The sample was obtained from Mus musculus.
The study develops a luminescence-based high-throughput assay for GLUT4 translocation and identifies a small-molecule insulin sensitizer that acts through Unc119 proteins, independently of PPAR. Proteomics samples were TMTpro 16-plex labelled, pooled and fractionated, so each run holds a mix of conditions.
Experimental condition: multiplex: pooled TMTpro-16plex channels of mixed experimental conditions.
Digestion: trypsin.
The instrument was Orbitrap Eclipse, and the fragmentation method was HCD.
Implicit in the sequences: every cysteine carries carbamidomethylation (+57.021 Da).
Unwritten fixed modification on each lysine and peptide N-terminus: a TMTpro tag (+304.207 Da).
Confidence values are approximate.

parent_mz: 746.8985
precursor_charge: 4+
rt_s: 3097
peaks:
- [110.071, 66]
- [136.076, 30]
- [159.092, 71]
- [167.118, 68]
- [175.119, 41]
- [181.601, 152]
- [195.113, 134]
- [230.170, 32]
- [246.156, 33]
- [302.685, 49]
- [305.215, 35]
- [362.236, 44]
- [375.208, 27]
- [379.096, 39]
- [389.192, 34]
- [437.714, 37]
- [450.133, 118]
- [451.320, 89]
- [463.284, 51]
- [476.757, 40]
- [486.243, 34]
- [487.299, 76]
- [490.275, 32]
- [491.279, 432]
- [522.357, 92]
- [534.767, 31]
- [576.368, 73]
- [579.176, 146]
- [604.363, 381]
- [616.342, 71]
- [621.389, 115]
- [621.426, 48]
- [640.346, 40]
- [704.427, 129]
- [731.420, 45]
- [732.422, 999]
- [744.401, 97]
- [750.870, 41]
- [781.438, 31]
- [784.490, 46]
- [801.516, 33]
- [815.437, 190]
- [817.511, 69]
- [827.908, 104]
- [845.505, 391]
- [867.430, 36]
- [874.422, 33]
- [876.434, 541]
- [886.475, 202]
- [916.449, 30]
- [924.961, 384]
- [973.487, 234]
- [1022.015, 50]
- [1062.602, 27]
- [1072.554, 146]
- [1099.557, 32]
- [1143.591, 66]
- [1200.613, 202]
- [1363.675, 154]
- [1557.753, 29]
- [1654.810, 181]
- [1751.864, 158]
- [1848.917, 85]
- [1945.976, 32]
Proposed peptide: GELQLPPPPPPGHYGAWAAQELQAR [very high, 99%]
Mods: only the fixed ones; Elemental formula: C131[13C]7H207N35[15N]2O37; Calculated mass: 2983.5629 Da; Intensity explained: 82%; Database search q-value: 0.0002; Source protein: Splicing factor 3B subunit 2 (Sf3b2, Q3UJB0); Position in protein: 11-35; Residues the ladder does not order: L22-Q23
Peak assignments:
175.12 → y1
246.16 → y2
487.30 → y4
616.34 → y5
744.40 → y6
815.44 → y7
886.48 → y8
1072.55 → y9
1143.59 → y10
1200.61 → y11
1363.68 → y12
750.87 → y13 2+
1557.75 → y14
1654.81 → y15
827.91 → y15 2+
1751.86 → y16
876.43 → y16 2+
1848.92 → y17
924.96 → y17 2+
1945.98 → y18
973.49 → y18 2+
1022.02 → y19 2+
362.24 → b1
491.28 → b2
604.36 → b3
732.42 → b4
845.51 → b5
867.43 → y16-H2O 2+
916.45 → y17-NH3 2+
463.28 → a2
576.37 → a3
704.43 → a4
817.51 → a5
167.12 → int(PP-CO)
195.11 → int(PP)
389.19 → int(PPGH)
486.24 → int(PPPGH)
110.07 → imm(H)
136.08 → imm(Y)
159.09 → imm(W)
305.22 → intact tag